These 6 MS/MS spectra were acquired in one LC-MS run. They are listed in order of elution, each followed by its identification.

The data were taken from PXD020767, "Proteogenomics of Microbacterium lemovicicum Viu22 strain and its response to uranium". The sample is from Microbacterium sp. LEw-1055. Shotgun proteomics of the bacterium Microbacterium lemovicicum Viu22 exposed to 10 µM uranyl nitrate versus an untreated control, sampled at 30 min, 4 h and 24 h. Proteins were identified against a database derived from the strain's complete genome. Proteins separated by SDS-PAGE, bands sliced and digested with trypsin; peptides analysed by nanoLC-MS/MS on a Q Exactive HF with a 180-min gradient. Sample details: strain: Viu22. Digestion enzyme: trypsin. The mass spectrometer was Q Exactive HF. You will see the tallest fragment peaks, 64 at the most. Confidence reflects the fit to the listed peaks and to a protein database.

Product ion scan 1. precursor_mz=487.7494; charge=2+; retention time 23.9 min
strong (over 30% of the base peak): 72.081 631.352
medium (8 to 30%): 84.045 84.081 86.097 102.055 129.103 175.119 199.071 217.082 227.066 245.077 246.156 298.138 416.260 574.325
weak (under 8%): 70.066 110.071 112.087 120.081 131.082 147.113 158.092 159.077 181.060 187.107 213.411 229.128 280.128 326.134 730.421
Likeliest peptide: EDVGGTGLAR (confidence 99%)
Share of listed intensity explained: 77%
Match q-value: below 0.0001
Ion assignments:
72.08,Imm-V
84.05,Imm-E-H2O
86.10,Imm-L/I
102.06,a1
112.09,Imm-R-NH3
131.08,int(GT-CO)
158.09,y1-NH3
159.08,int(GT)
175.12,y1
217.08,a2
227.07,b2-H2O
229.13,y2-NH3
245.08,b2
246.16,y2
326.13,b3-H2O
416.26,y4
574.33,y6
631.35,y7
730.42,y8

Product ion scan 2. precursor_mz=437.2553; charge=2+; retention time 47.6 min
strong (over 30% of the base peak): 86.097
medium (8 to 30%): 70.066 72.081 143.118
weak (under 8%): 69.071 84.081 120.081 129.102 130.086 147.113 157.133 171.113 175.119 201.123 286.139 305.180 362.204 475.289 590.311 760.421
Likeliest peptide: IGIDIGGTK (confidence 99%)
Share of listed intensity explained: 79%
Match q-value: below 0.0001
Ion assignments:
84.08,Imm-K-NH3
86.10,Imm-L/I
129.10,y1-H2O
130.09,y1-NH3
143.12,a2
147.11,y1
171.11,b2
286.14,int(GID)
305.18,y3
362.20,y4
475.29,y5
590.31,y6
760.42,y8

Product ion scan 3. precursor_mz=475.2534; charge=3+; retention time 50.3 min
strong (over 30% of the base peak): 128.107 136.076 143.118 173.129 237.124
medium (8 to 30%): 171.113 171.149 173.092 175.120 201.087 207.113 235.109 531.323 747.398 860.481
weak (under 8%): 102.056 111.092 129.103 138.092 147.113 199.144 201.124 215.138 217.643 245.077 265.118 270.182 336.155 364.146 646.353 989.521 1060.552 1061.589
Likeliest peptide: VTYAELTDEVKR (confidence 99%)
Share of listed intensity explained: 71%
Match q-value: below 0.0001
Ion assignments:
102.06,Imm-E
136.08,Imm-Y
173.09,int(AE-CO)
173.13,a2
175.12,y1
201.09,int(AE)
201.12,b2
207.11,int(YA-CO)
215.14,int(LT)
235.11,int(YA)
237.12,int(TY-CO)
245.08,int(DE)
265.12,int(TY)
336.16,int(TYA)
364.15,int(YAE)
531.32,y4
646.35,y5
747.40,y6
860.48,y7
989.52,y8
1060.55,y9

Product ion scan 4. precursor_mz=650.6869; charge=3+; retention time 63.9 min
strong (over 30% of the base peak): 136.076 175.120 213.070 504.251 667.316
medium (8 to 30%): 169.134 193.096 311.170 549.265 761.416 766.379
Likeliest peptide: LVKGYEAPVNLVYSAGNR (confidence 90%)
Share of listed intensity explained: 78%
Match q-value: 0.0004
Ion assignments:
136.08,Imm-Y
175.12,y1
311.17,int(PVN)
504.25,y5
667.32,y6
761.42,b7
766.38,y7

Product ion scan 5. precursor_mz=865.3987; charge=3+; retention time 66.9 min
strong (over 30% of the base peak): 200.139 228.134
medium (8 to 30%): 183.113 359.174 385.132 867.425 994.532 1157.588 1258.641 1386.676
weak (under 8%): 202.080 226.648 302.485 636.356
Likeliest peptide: NLMNSTPDGDYQTYKTESGAFVR (confidence 90%)
Share of listed intensity explained: 83%
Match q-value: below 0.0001
Ion assignments:
200.14,a2
202.08,int(NS)
228.13,b2
359.17,b3
385.13,int(PDGD)
994.53,y9
1157.59,y10
1258.64,y11
1386.68,y12

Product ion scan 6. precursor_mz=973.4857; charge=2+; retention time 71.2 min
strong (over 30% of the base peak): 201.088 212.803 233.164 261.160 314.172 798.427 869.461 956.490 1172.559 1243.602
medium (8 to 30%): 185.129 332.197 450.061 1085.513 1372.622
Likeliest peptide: FLAELEASESAAQAQGPRA (confidence 99%)
Share of listed intensity explained: 89%
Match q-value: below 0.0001
Ion assignments:
185.13,int(LA)
201.09,int(AE)
233.16,a2
261.16,b2
314.17,int(LAE)
332.20,b3
798.43,y8
869.46,y9
956.49,y10
1085.51,y11
1172.56,y12
1243.60,y13
1372.62,y14